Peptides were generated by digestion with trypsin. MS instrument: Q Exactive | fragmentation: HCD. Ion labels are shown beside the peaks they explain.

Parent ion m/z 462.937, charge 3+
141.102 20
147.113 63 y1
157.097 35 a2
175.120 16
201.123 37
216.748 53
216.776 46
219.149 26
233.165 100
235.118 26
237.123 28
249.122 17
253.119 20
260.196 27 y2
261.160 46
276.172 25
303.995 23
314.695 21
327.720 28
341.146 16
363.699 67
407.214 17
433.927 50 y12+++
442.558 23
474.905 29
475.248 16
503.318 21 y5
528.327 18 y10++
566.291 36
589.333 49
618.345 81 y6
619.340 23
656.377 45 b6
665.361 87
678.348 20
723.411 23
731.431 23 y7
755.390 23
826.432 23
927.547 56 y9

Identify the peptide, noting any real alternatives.
SPFKPVIDGSVLK, 99%